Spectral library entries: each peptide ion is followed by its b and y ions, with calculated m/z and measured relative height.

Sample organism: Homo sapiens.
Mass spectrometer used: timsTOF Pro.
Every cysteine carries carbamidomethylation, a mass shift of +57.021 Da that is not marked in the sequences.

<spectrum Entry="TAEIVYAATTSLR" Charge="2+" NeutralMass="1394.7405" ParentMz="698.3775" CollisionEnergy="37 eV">
<MZ>288.2030 302.1347 415.2187 476.2827 514.2872 577.3304 648.3675 719.4046 882.4680 981.5364 1094.6205 1223.6631</MZ>
<RelativeIntensity>94 100 79 64 39 47 68 66 39 47 38 67</RelativeIntensity>
<label>"y2" "b3" "b4" "y4" "b5" "y5" "y6" "y7" "y8" "y9" "y10" "y11"</label>
</spectrum>

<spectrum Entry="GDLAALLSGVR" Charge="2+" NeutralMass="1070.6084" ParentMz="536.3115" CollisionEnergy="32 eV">
<MZ>286.1397 357.1768 418.2408 428.2140 531.3250 541.2980 644.4090 715.4461 786.4832 899.5673</MZ>
<RelativeIntensity>54 39 42 44 66 22 100 58 89 13</RelativeIntensity>
<label>"b3" "b4" "y4" "b5" "y5" "b6" "y6" "y7" "y8" "y9"</label>
</spectrum>

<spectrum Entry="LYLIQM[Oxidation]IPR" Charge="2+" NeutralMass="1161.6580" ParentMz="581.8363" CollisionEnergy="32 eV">
<MZ>272.1717 385.2558 390.2387 532.2912 660.3497 773.4338 886.5179 1049.5812</MZ>
<RelativeIntensity>56 38 35 100 30 46 23 46</RelativeIntensity>
<label>"y2" "y3" "b3" "y4" "y5" "y6" "y7" "y8"</label>
</spectrum>